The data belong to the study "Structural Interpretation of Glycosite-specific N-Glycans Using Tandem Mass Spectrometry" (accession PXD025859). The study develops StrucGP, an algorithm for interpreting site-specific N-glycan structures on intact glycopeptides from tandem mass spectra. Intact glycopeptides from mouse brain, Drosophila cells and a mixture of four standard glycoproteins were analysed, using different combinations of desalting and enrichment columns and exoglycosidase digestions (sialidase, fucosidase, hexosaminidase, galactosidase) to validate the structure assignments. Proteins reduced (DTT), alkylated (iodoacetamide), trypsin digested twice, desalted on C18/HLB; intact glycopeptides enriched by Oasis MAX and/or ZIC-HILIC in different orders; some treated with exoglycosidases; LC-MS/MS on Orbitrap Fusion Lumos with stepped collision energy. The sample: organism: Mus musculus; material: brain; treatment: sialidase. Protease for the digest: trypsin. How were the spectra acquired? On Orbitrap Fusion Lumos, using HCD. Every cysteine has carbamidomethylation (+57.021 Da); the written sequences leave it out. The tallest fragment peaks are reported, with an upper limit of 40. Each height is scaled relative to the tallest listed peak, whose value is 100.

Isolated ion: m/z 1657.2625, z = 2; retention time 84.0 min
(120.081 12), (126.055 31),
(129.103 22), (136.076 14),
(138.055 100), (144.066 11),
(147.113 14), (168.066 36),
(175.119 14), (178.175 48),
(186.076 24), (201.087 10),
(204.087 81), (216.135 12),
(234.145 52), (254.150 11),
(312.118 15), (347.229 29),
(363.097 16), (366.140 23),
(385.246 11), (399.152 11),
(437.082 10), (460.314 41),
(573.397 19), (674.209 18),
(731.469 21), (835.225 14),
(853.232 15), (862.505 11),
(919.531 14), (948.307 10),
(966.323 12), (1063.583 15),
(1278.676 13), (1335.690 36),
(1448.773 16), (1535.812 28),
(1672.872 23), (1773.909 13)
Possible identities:
  EAESCDCLQ(deam)GFQ(deam)LTHSLGGGTGSGMGTLLISK (10%)
  EAESCDCLQ(deam)GFQ(deam)LTHSLGGGTGSGMGTLLLSK (10%)
  EAESCDCLQGFQ(deam)LTHSLGGGTGSGMGTLLISK at M+1 (5%)
  EAESCDCLQ(deam)GFQLTHSLGGGTGSGMGTLLISK at M+1 (5%)
  another sequence or form (70%)
What each peak is (top candidate): 120.081 imm. F, 129.103 y1-18, 147.113 y1, 201.087 b2, 216.135 y2-18, 234.145 y2, 312.118 b3-18, 347.229 y3, 363.097 int SCD, 385.246 int GTLL, 399.152 b4-18, 460.314 y4, 573.397 y5, 674.209 b6-18, 731.469 y7, 862.505 y8, 919.531 y9, 1063.583 y11, 1278.676 y14, 1335.690 y15, 1448.773 y16, 1535.812 y17, 1672.872 y18, 1773.909 y19